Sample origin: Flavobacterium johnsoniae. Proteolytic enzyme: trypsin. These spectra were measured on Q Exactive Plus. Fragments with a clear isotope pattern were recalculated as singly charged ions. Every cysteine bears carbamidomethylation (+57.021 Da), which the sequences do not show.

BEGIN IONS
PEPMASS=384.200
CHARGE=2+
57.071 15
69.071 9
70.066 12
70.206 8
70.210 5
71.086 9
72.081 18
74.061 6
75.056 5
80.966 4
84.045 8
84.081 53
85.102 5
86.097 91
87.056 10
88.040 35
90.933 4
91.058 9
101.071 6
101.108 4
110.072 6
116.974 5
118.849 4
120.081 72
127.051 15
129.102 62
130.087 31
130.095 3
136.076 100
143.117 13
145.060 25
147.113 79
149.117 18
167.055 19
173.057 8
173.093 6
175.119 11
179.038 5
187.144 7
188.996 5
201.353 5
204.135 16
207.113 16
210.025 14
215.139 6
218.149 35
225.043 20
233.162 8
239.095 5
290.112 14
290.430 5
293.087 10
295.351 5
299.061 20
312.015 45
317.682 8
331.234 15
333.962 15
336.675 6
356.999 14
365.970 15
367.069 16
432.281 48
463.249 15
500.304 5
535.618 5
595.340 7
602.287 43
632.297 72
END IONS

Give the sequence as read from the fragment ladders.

The 2+ precursor at m/z 384.200 corresponds to a neutral mass of 766.385 Da.

The y ladder begins at 19.018 (water plus a proton) and is read from the C-terminus:
y1 147.113: +128.095 = K
y2 218.149: +71.036 = A
y3 331.234: +113.085 = L/I
y4 432.281: +101.047 = T
y5 595.340: +163.059 = Y
The whole peptide (MH+) lies 172.05 above the last y ion, matching a gap that could be D + G

Combined: [172.05]YTLAK. These steps give only the mass of each gap. Read L as L or I.

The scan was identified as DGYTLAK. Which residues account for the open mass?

The gap of 172.05 is DG, calculated 172.048.
The whole peptide comes to 766.386 Da, against 766.385 measured.

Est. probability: 98%
Assigned peaks:
74.061 → T immonium
84.081 → K-NH3 immonium
86.097 → L/I immonium
88.040 → a1
101.108 → K immonium
129.102 → y1-H2O
130.087 → y1-NH3
136.076 → Y immonium
145.060 → a2
147.113 → y1
173.057 → b2
218.149 → y2
317.682 → y6-H2O^2
331.234 → y3
432.281 → y4
595.340 → y5